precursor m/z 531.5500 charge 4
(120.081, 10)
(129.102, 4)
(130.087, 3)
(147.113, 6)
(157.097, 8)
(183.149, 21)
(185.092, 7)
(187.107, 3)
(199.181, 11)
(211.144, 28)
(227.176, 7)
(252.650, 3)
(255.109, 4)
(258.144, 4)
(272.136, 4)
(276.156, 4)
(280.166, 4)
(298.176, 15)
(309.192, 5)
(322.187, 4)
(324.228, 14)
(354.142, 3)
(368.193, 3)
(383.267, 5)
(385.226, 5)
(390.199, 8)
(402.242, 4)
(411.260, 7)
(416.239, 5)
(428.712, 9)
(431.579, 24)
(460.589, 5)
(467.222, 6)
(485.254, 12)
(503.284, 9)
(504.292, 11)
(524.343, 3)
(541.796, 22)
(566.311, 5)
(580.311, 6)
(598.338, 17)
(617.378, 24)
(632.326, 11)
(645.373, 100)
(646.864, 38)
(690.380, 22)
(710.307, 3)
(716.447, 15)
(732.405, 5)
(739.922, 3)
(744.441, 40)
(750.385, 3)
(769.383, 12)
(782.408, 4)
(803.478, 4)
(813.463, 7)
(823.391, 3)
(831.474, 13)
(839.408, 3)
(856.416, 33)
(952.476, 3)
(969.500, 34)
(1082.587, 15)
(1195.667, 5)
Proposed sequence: DRLFLVSPLIISHEINQ[Deamidated]K - probable, 85%; alternatively DRLFLVSPLIISHEIN[Deamidated]QK - outside chance, 5%
PTMs: deamidation on Q17; Calculated monoisotopic mass: 2122.1786 Da; Mass error: -3.6 ppm; Backbone bonds with an ion: 14 of 17; Protein's organism: Homo sapiens; Order taken from the database: D1-R2, L3-L5
Peaks accounted for, taking the likeliest candidate:
120.081 Imm-F
129.102 y1-H2O
130.087 y1-NH3
147.113 y1
157.097 internal-SP-CO
183.149 internal-PL-CO
185.092 internal-SP
187.107 internal-VS
199.181 internal-LI-CO
211.144 internal-PL
227.176 internal-LI
255.109 b2-NH3
258.144 y2-H2O
272.136 b2
276.156 y2
280.166 internal-SPL-H2O
298.176 internal-SPL
324.228 internal-PLI
354.142 internal-SHE
368.193 b3-NH3
390.199 y3
411.260 internal-SPLI
416.239 b7(2+)
428.712 y7(2+)
431.579 y11(3+)
460.589 y12(3+)
467.222 internal-ISHE
485.254 y8(2+)
503.284 y4
524.343 internal-PLIIS
541.796 y9(2+)
598.338 y10(2+)
617.378 a5
632.326 y5
645.373 b5
646.864 y11(2+)
690.380 y12(2+)
716.447 a6
739.922 y13(2+)
744.441 b6
769.383 y6
803.478 a7
813.463 b7-H2O
831.474 b7
856.416 y7
952.476 y8-NH3
969.500 y8
1082.587 y9
1195.667 y10

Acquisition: Sample: Homo sapiens. Dissociation method: HCD.